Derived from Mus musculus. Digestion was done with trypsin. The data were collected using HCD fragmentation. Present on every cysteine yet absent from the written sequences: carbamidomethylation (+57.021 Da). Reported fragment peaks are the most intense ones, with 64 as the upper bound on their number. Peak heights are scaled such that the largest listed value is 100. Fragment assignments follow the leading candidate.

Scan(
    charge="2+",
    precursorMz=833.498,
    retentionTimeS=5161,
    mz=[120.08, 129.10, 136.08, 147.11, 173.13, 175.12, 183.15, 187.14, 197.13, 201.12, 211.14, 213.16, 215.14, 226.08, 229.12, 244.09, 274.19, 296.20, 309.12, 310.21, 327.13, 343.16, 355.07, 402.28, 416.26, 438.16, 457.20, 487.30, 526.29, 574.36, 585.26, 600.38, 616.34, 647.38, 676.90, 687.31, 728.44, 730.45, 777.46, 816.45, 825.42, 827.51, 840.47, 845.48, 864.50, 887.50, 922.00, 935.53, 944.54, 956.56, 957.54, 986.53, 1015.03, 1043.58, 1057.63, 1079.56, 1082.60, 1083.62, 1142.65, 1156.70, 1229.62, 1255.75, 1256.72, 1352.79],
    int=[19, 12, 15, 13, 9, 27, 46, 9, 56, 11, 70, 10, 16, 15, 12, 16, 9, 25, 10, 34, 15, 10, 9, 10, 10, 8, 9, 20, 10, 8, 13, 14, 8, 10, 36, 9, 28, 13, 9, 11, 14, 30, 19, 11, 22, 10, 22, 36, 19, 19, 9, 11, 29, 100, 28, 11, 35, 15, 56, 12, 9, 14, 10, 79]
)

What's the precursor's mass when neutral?
Taking the proton mass 1.00728 off the m/z and then multiplying by 2 gives 1664.981 Da.

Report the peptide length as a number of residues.
Peptide length = 15 residues.

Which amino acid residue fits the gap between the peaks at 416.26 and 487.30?
A gap of 71.04 fits alanine (A), residue mass 71.04.

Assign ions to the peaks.
175.12 y1
416.26 y3
487.30 y4
600.38 y5
728.44 y6
827.51 y7
956.56 y8
1043.58 y9
1142.65 y10
1255.75 y11
1352.79 y12
676.90 y12++
215.14 b2
197.13 b2-H2O
296.20 b3-H2O
187.14 a2
173.13 internal TV-CO
183.15 internal PL-CO
201.12 internal TV
211.14 internal PL
213.16 internal LV
229.12 internal EV
310.21 internal VPL
526.29 internal PLVSE

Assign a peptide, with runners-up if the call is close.
ITVPLVSEVQIAQLR
Confidence in the match: 99%